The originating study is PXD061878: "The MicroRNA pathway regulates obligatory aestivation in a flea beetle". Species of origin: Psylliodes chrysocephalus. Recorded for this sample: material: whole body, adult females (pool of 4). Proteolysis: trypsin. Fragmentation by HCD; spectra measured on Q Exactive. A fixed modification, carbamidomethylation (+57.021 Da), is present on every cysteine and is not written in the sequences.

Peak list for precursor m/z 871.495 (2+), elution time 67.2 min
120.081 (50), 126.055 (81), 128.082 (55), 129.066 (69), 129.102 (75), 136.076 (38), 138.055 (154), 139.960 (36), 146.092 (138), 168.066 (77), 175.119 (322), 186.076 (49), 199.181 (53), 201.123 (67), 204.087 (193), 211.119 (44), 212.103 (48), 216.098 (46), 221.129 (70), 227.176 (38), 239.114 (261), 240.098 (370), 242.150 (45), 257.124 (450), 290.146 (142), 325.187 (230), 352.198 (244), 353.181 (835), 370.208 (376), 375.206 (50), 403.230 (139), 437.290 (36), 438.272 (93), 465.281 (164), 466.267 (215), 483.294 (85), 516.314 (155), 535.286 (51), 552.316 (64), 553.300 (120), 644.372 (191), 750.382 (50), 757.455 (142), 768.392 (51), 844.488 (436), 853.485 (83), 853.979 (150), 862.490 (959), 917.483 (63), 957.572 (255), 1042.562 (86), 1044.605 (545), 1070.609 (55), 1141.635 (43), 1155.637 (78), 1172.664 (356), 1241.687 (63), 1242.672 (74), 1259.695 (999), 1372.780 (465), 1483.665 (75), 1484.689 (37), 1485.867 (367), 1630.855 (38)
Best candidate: QQLLSQSLSLQLLDR
Confidence: 0.99
PTMs: none
Elemental formula: C75H132N22O25
Bonds covered: 13 of 14
Protein match: Spectrin beta chain (PSYICH_LOCUS1264, A0A9P0CIG6)
Neutral mass: 1740.975 Da
Residues whose order the peaks leave open: none
Fragment annotation: 175.119 y1; 290.146 y2; 403.230 y3; 516.314 y4; 644.372 y5; 757.455 y6; 844.488 y7; 957.572 y8; 1044.605 y9; 1172.664 y10; 1259.695 y11; 1372.780 y12; 1485.867 y13; 257.124 b2; 370.208 b3; 483.294 b4; 1155.637 y10-NH3; 1241.687 y11-H2O; 1242.672 y11-NH3; 239.114 b2-H2O; 240.098 b2-NH3; 352.198 b3-H2O; 353.181 b3-NH3; 465.281 b4-H2O; 466.267 b4-NH3; 552.316 b5-H2O; 553.300 b5-NH3; 768.392 b7-NH3; 862.490 precursor-H2O^2; 199.181 int LL-CO; 201.123 int LS; 216.098 int SQ; 227.176 int LL; 242.150 int QL